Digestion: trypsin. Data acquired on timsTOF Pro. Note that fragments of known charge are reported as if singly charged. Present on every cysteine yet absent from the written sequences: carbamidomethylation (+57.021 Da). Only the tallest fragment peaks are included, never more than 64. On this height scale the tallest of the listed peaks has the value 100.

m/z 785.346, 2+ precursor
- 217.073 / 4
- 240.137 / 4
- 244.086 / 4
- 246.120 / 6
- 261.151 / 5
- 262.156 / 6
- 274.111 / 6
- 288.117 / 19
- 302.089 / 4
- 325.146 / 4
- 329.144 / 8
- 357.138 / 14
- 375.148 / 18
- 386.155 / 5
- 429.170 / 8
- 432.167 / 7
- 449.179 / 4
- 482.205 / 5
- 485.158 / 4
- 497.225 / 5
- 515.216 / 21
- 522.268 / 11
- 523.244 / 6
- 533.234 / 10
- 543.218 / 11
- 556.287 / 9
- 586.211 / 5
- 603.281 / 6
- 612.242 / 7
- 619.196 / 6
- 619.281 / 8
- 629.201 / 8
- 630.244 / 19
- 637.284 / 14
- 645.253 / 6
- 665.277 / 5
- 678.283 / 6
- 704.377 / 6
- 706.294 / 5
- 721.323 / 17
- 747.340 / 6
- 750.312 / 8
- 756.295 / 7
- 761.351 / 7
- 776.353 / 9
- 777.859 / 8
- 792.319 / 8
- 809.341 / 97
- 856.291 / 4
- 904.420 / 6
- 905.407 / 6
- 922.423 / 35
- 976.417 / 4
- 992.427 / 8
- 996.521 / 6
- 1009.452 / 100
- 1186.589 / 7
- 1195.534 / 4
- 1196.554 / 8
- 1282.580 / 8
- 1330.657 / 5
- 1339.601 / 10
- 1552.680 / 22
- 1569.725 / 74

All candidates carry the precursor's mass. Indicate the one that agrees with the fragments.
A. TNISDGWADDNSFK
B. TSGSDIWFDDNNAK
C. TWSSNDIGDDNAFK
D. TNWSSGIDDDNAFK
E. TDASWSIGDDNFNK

It's E: TDASWSIGDDNFNK. Matches among the b and y ions: 0 for A, 3 for B, 3 for C, 1 for D and 11 for E.

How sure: 0.99
Assigned peaks: 261.151 = y2, 522.268 = y4, 637.284 = y5, 809.341 = y7, 922.423 = y8, 1009.452 = y9, 1195.534 = y10, 1282.580 = y11, 288.117 = b3, 375.148 = b4, 761.351 = b7, 619.281 = y5-H2O, 792.319 = y7-NH3, 904.420 = y8-H2O, 905.407 = y8-NH3, 992.427 = y9-NH3, 357.138 = b4-H2O, 543.218 = b5-H2O, 630.244 = b6-H2O